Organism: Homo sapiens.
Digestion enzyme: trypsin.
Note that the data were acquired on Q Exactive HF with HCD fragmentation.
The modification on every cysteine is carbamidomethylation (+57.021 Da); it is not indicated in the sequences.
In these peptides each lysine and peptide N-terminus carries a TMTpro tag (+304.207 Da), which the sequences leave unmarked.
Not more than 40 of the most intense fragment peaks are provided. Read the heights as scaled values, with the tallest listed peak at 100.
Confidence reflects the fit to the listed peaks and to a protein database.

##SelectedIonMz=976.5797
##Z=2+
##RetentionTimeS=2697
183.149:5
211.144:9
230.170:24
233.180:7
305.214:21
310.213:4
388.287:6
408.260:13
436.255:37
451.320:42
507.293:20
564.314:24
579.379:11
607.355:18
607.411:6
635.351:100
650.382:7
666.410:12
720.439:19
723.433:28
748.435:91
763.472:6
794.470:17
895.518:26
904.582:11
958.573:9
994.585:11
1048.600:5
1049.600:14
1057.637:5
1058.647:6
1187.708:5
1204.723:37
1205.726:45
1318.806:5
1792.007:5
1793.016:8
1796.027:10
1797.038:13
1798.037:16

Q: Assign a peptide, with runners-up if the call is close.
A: MAGAIPLVTAGSQK
Reliability: near certain, 99%

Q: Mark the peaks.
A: int. IP-CO (183.15) | int. IP (211.14) | whole tag (305.21) | int. PLV (310.21) | a1 (408.26) | b1 (436.26) | y1 (451.32) | b2 (507.29) | b3 (564.31) | y2 (579.38) | a4 (607.36) | b4 (635.35) | y3 (666.41) | a5 (720.44) | y4 (723.43) | b5 (748.44) | y5 (794.47) | y6 (895.52) | b7 (958.57) | y7 (994.59) | b8 (1057.64) | b8 isotope (1058.65) | y9 (1204.72) | y9 isotope (1205.73)